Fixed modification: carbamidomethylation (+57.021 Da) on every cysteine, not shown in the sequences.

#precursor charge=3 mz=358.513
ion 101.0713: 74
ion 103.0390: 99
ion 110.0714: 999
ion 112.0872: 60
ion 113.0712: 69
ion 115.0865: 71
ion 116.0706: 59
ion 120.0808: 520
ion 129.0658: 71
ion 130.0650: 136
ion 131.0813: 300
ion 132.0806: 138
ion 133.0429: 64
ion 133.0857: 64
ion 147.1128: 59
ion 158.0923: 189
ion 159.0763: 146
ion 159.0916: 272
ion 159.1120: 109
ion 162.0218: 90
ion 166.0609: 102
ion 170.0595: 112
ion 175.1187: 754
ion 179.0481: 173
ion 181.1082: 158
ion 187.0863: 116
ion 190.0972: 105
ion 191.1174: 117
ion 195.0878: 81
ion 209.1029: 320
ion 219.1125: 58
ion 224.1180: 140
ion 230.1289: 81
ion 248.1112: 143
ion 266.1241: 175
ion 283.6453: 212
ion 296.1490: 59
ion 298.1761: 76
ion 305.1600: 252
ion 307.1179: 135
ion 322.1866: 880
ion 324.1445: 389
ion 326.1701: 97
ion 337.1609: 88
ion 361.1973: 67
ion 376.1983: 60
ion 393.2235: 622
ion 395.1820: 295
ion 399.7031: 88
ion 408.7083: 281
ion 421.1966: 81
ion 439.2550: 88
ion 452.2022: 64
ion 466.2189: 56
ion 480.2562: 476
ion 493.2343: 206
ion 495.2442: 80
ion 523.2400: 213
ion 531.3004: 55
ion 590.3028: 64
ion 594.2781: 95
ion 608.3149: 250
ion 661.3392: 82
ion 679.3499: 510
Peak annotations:
175.1187,y1 +R
322.1866,y2 +F
393.2235,y3 +A
480.2562,y4 +S
608.3149,y6 +GA
679.3499,y7 +A
408.7083,y8 2+ +H
395.1820,b3 +AWH
466.2189,b4 +A
523.2400,b5 +G
594.2781,b6 +A
158.0923,y1-NH3
305.1600,y2-NH3
376.1983,y3-NH3
590.3028,y6-H2O
296.1490,y6-NH3 2+
661.3392,y7-H2O
399.7031,y8-H2O 2+
493.2343,y9-NH3 2+
230.1289,a2
495.2442,a5
101.0713,internal AG-CO
129.0658,internal AG
131.0813,internal AS-CO
159.0763,internal AS
181.1082,internal HA-CO
191.1174,internal AF-CO
209.1029,internal HA
219.1125,internal AF
266.1241,internal HAG
324.1445,internal WH
337.1609,internal HAGA
452.2022,internal WHAG
110.0714,Imm-H
112.0872,Imm-R-NH3
120.0808,Imm-F
159.0916,Imm-W
Peptide matches:
1) AWHAGASAFR (confidence 0.99)
Modified residues: none
Chemical formula: C49H68N16O12
Share of listed intensity explained: 77%
Backbone bonds with an ion: 8 of 9
Neutral mass: 1072.517 Da
Order taken from the database: A1-W2

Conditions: The protease used was trypsin. Instrument: Q Exactive HF; fragmentation: HCD.